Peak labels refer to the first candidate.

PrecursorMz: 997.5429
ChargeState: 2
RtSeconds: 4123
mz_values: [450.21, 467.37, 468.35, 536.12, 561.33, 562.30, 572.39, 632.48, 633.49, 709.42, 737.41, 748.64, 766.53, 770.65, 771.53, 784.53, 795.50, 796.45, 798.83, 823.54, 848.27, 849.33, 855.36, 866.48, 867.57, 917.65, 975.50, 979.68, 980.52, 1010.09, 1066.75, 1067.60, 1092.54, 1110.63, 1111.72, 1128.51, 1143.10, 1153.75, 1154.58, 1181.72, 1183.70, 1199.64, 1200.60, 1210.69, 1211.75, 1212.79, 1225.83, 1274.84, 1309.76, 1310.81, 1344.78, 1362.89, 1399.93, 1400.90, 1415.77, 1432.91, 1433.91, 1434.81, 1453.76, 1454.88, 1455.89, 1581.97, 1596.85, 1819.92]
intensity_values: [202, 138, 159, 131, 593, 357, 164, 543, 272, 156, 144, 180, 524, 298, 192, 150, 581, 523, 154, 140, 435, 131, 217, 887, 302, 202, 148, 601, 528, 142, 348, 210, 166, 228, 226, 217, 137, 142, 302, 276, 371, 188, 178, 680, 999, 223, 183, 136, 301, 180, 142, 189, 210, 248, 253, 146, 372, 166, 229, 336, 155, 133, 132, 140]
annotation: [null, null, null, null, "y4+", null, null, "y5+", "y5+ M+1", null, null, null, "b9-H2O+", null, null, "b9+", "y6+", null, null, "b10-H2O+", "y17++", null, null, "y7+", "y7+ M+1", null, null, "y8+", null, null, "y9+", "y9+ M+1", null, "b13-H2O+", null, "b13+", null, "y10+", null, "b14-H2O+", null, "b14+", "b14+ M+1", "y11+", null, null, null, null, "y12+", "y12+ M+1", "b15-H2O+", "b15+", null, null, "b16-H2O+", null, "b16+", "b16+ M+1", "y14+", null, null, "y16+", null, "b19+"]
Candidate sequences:
  ISVIGAGSVGSSLAYAC(cam)LIR - 0.99
Modified residues: carbamidomethylation on C17 | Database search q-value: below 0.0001 | Protein: L-lactate dehydrogenase (ldh, U1FA75) | Position in protein: 11-30 | Organism: Cutibacterium granulosum | Neutral mass: 1993.071 Da | Order taken from the database: I1-V3, G5-A6, G7-S8, C17-I19

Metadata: Taxon: Cutibacterium granulosum DSM 20700. The proteins had been digested by trypsin. MS2 spectra: CID, acquired on Orbitrap Fusion Lumos. Expect fragment mass errors of up to 0.5 m/z.